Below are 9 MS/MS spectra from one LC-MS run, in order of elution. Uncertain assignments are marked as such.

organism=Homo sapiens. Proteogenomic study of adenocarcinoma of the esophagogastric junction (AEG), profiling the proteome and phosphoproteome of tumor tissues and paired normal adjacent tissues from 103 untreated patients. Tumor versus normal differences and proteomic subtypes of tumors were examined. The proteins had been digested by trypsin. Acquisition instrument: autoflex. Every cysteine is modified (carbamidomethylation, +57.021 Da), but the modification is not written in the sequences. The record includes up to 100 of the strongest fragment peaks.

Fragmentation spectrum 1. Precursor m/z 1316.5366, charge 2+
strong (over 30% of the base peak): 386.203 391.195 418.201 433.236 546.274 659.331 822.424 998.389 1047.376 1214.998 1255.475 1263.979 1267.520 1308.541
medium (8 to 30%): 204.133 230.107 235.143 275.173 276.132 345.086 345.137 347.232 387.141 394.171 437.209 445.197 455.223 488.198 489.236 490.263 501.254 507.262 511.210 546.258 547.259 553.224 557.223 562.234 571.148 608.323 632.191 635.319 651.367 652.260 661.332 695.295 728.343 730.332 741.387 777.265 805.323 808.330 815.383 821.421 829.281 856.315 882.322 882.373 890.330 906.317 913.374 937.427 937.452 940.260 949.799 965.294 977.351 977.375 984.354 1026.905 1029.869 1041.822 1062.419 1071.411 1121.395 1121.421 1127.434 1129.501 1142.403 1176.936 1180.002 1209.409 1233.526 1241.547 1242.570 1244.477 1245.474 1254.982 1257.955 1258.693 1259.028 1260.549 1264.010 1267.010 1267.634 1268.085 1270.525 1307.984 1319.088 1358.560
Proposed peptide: GLNTSQESDDDILDESSS[+79.9663]PEGTQK
How sure: leaning, 65%
Close rivals: GLNTSQESDDDILDESS[+79.9663]SPEGTQK - doubtful, 20%
The doubt is over which residue is modified.
Ions assigned (top candidate): y2 (275.173) | b4 (386.203) | y4 (433.236) | b5-H2O (455.223) | y6 (659.331) | y7-H3PO4 (728.343) | b7 (730.332) | y7-H2O (808.330) | y8-H3PO4 (815.383) | y8 (913.374) | y19-H2O 2+ (1071.411) | y11 (1244.477) | y11 isotope (1245.474)

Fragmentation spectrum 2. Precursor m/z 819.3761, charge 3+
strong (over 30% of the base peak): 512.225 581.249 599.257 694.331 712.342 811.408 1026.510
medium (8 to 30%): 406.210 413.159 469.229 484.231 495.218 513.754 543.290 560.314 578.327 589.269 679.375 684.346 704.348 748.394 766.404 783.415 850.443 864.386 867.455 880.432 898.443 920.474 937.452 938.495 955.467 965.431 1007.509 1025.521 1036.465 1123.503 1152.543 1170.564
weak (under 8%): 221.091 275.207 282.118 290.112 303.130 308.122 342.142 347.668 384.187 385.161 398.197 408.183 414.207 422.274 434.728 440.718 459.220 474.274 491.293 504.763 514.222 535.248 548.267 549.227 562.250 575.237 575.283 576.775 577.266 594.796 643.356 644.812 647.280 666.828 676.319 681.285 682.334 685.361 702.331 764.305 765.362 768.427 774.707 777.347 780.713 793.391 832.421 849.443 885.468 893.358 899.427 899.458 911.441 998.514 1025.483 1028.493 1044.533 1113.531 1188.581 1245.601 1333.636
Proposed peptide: HGSMVSLVSGASGYSATSTSS[+79.9663]FKK
How sure: fairly confident, 95%
Close rivals: none in contention
Ions assigned: internal-GY (221.091) | y2 (275.207) | b3 (282.118) | internal-SGY-H2O (290.112) | internal-SGAS (303.130) | internal-SGY (308.122) | b7-H2O 2+ (347.668) | a4 (385.161) | b8 2+ (406.210) | b4 (413.159) | y3 (422.274) | b9-H2O 2+ (440.718) | b10-H2O 2+ (469.229) | a5 (484.231) | y4-H3PO4 (491.293) | b5 (512.225) | b11 2+ (513.754) | b12-H2O 2+ (548.267) | y10 2+ (562.250) | b13-H2O 2+ (576.775) | y5-H3PO4 (578.327) | b6-H2O (581.249) | y4 (589.269) | y11-H3PO4 2+ (594.796) | b6 (599.257) | y13-H3PO4 2+ (666.828) | y6-H3PO4 (679.375) | a7 (684.346) | b7-H2O (694.331) | y14-H3PO4 2+ (702.331) | b7 (712.342) | y7-H3PO4 (766.404) | y6 (777.347) | a8 (783.415) | b8-H2O (793.391) | b8 (811.408) | y7 (864.386) | y8-H3PO4 (867.455) | b9-H2O (880.432) | b9 (898.443) | b10-H2O (937.452) | y9-H3PO4 (938.495) | b10 (955.467) | y8 (965.431) | y10-H3PO4 (1025.521) | b11 (1026.510) | y9 (1036.465) | b12 (1113.531) | y10 (1123.503) | b13-H2O (1152.543) | b13 (1170.564) | y11-H3PO4 (1188.581) | y12-H3PO4 (1245.601) | b14 (1333.636)

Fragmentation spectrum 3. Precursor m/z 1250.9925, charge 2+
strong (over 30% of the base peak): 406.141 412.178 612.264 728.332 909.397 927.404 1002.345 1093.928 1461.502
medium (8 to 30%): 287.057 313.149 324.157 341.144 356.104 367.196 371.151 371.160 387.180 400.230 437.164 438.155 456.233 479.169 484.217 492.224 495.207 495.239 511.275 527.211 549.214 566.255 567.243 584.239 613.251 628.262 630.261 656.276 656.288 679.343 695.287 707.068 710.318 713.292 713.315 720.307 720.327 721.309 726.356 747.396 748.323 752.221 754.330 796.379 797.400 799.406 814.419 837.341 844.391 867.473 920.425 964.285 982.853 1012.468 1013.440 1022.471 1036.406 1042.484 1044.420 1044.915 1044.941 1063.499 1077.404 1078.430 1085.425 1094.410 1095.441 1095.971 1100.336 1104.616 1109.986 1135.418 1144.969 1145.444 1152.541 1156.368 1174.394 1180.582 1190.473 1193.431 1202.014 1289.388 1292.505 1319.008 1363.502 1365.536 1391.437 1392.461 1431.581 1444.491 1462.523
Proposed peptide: DVTPGDAAAELATDGDS[+79.9663]DTDEEAR
How sure: tentative, 60%
Close rivals: DVTPGDAAAELATDGDSDT[+79.9663]DEEAR - doubtful, 25%
The doubt is over which residue is modified.
Ions assigned (top candidate): b6-H2O (567.243) | b7 (656.288) | y6 (720.307) | b10-H2O (909.397) | b10 (927.404) | y8 (1002.345) | b11-H2O (1022.471) | y21-H3PO4 2+ (1044.420) | y20 2+ (1044.915) | y9-NH3 (1100.336) | y22-NH3 2+ (1135.418) | y10-H2O (1156.368) | y10 (1174.394) | prec-H3PO4 2+ (1202.014) | y12-H3PO4 (1292.505) | y13-H3PO4 (1363.502) | y13-NH3 (1444.491) | y13 (1461.502)

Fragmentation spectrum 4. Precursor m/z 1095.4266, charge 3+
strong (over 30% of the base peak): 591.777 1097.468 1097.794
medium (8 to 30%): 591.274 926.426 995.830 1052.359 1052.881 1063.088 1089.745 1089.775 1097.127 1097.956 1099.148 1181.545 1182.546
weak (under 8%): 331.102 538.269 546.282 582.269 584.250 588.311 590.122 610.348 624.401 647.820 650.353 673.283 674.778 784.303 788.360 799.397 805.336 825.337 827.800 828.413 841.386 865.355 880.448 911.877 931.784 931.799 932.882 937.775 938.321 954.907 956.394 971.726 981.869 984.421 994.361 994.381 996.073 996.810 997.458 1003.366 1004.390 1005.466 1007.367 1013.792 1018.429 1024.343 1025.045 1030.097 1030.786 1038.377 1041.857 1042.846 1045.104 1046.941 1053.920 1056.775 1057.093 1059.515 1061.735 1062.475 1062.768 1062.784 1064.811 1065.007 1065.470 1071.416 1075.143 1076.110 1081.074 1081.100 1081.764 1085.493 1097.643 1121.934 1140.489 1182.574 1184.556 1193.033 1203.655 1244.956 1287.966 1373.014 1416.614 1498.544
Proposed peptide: VLSGNCNHQEGTS[+79.9663]S[+79.9663]DDELPSAEM[+15.9949]IDFQK
How sure: doubtful, 20%
Close rivals: VLS[+79.9663]GNCNHQEGTS[+79.9663]SDDELPSAEM[+15.9949]IDFQK - doubtful, 10%; VLS[+79.9663]GNCNHQEGTSS[+79.9663]DDELPSAEM[+15.9949]IDFQK - doubtful, 10%; VLS[+79.9663]GNCNHQEGT[+79.9663]SSDDELPSAEM[+15.9949]IDFQK - doubtful, 10%
The doubt is over which residue is modified.
Ions assigned (top candidate): y10-H2O 2+ (582.269) | y10 2+ (591.274) | y11 2+ (647.820) | y5 (650.353) | b8-NH3 (865.355) | y7 (926.426) | y16 2+ (994.361) | b17 2+ (995.830) | y8 (997.458) | b18-H3PO4 2+ (1003.366) | b18 2+ (1052.359) | prec-H3PO4 3+ (1062.768) | prec-NH3 3+ (1089.745) | y10 (1181.545) | y10 isotope (1182.546)

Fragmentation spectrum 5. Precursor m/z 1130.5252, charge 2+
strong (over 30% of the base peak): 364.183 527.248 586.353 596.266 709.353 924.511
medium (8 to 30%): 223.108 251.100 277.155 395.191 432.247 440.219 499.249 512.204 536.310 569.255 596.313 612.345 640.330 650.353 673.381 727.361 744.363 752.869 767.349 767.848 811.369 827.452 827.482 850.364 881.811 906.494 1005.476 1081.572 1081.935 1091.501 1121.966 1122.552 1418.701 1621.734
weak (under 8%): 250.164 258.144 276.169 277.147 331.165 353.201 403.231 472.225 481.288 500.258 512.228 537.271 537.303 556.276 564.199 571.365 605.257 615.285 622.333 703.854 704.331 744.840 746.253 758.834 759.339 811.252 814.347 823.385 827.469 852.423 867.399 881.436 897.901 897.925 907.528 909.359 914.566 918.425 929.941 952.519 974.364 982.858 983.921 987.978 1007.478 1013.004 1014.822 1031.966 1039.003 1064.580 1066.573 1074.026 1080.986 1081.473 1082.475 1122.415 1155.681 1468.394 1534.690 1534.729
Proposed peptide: SYLYLSPSGNSS[+79.9663]PPGSPTLQK
How sure: fairly confident, 90%
Close rivals: none in contention
Ions assigned: a2 (223.108) | b2 (251.100) | y2-NH3 (258.144) | b3 (364.183) | a4 (499.249) | b4 (527.248) | y5 (586.353) | b5 (640.330) | y6 (673.381) | b6-H2O (709.353) | b6 (727.361) | y15-NH3 2+ (758.834) | y15-NH3 2+ isotope (759.339) | y15 2+ (767.349) | y15 2+ isotope (767.848) | y8 (827.469) | y17 2+ (867.399) | y9-H2O (906.494) | y9 (924.511) | y19 2+ (1005.476) | y10 (1091.501)

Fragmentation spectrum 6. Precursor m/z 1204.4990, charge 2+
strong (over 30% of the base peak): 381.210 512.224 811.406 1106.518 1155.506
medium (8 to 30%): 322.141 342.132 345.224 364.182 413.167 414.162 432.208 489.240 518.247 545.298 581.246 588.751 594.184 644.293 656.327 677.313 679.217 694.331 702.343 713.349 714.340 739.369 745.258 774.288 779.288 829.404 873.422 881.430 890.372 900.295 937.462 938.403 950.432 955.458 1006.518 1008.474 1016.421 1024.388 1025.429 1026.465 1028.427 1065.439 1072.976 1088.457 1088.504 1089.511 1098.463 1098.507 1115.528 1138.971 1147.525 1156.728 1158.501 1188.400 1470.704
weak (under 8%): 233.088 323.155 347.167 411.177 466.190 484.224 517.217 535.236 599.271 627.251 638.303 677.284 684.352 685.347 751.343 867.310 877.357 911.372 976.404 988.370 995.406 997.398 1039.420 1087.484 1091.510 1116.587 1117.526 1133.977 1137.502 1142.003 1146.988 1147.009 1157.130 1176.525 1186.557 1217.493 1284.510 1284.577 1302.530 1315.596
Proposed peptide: HGSMVSLVS[+79.9663]GASGYSAT[+79.9663]STSSFK
How sure: doubtful, 25%
Close rivals: HGSMVSLVSGAS[+79.9663]GYSAT[+79.9663]STSSFK - doubtful, 15%; HGSMVSLVS[+79.9663]GASGYS[+79.9663]ATSTSSFK - doubtful, 15%; HGSMVSLVSGAS[+79.9663]GYS[+79.9663]ATSTSSFK - doubtful, 10%
The doubt is over which residue is modified.
Ions assigned (top candidate): internal-YSA (322.141) | y3-NH3 (364.182) | y3 (381.210) | b4 (413.167) | b5 (512.224) | b6-H2O (581.246) | b6 (599.271) | y6-H2O (638.303) | y6 (656.327) | b7-H2O (694.331) | y7-H3PO4 (739.369) | b8 (811.406) | y8-H2O (890.372) | b10-H3PO4 (937.462) | y9 (995.406) | b11-H3PO4 (1008.474) | b11-H2O (1088.457) | y21-H2O 2+ (1098.463) | y11-H3PO4 (1117.526) | prec-H3PO4 2+ (1155.506) | y12-H2O (1284.510) | y12 (1302.530) | b14-H3PO4 (1315.596)

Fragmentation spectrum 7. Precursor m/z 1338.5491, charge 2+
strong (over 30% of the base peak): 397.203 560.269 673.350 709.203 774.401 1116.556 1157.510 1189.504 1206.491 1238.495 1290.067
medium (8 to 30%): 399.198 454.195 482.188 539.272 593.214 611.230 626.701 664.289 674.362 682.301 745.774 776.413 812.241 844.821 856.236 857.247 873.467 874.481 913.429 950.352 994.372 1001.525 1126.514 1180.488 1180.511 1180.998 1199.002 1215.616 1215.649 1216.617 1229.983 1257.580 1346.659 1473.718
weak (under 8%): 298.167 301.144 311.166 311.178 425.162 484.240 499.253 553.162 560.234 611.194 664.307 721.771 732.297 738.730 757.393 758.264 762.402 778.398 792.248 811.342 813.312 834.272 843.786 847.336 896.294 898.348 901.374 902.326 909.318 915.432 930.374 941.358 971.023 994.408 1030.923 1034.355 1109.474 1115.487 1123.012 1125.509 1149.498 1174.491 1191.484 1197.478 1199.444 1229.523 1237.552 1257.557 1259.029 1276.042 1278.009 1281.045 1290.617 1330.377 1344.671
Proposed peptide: SLPGES[+79.9663]EEM[+15.9949]M[+15.9949]EEVDQVTLYSYK
How sure: confident, 98%
Close rivals: none in contention
Ions assigned: y3 (397.203) | b5 (484.240) | internal-EEM[+15.9949]M[+15.9949] (553.162) | y4 (560.269) | y5 (673.350) | b7-H3PO4 (682.301) | internal-PGES[+79.9663]EE (709.203) | y6 (774.401) | b8-H3PO4 (811.342) | y7 (873.467) | b8 (909.318) | y8 (1001.525) | y9 (1116.556) | y20-H3PO4 2+ (1189.504) | y20-CH4SO 2+ (1206.491) | y10 (1215.616) | y10 isotope (1216.617) | y20-NH3 2+ (1229.983) | y20 2+ (1238.495) | y11 (1344.671) | y12 (1473.718)

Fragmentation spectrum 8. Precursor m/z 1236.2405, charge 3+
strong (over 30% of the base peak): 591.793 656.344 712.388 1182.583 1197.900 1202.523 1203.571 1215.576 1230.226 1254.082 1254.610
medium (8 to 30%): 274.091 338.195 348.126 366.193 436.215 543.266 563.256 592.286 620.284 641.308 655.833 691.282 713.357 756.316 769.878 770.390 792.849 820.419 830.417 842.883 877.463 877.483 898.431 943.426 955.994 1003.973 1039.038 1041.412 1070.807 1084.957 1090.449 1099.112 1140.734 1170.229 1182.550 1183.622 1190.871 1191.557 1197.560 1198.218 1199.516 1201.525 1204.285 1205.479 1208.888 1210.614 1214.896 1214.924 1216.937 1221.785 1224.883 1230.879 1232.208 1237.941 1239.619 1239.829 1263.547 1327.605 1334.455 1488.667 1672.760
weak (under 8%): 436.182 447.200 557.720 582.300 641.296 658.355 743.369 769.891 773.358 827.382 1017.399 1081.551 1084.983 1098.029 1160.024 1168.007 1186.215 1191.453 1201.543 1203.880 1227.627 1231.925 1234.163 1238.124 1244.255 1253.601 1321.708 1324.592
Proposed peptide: HNLFEDNM[+15.9949]ALPSESVS[+79.9663]SLTDLKPPTGSNQASPAR
How sure: doubtful, 35%
Close rivals: HNLFEDNM[+15.9949]ALPSESVSS[+79.9663]LTDLKPPTGSNQASPAR - doubtful, 25%; HNLFEDNM[+15.9949]ALPS[+79.9663]ESVSSLTDLKPPTGSNQASPAR - doubtful, 15%; HNLFEDNM[+15.9949]ALPSES[+79.9663]VSSLTDLKPPTGSNQASPAR - doubtful, 10%
The doubt is over which residue is modified.
Ions assigned (top candidate): y11 2+ (543.266) | y12 2+ (591.793) | b5 (641.308) | y13 2+ (655.833) | y14 2+ (712.388) | y7 (743.369) | b6 (756.316) | y15 2+ (769.891) | y15 2+ isotope (770.390) | b14-NH3 2+ (792.849) | y16 2+ (820.419) | y8 (830.417) | y19 2+ (1003.973) | b8 (1017.399) | b19 2+ (1084.957) | y12 (1182.583) | b10 (1201.525) | prec-H3PO4 3+ (1203.571) | prec-CH4SO 3+ (1214.896) | prec-H2O 3+ (1230.226) | y24 2+ (1253.601) | b22-H2O 2+ (1254.082)

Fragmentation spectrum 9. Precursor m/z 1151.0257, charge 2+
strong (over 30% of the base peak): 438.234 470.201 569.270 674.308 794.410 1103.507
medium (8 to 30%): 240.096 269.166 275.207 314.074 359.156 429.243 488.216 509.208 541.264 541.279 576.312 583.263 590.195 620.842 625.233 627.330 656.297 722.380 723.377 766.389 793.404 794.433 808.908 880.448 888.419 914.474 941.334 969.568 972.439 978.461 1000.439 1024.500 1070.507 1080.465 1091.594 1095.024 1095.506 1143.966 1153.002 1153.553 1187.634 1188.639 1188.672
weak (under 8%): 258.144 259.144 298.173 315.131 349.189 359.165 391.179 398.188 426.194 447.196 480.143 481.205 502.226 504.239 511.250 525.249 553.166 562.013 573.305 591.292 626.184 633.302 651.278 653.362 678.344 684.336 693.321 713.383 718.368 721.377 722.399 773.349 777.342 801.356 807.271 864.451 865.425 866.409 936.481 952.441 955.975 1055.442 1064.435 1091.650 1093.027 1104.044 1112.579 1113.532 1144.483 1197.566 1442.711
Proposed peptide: [-17.0265]-QQFTVSSGES[+79.9663]PPLSAGNIYQK
How sure: fairly confident, 90%
Close rivals: [-17.0265]-QQFTVSS[+79.9663]GESPPLSAGNIYQK - doubtful, 5%
The doubt is over which residue is modified.
Ions assigned (top candidate): b2 (240.096) | y2-NH3 (258.144) | internal-PLS (298.173) | a3 (359.165) | y3 (438.234) | b4-H2O (470.201) | b4 (488.216) | b5-H2O (569.270) | b6-H2O (656.297) | b6 (674.308) | y6 (722.380) | y8 (880.448) | y20 2+ (1095.506) | y11 (1187.634) | y14-H3PO4 (1442.711)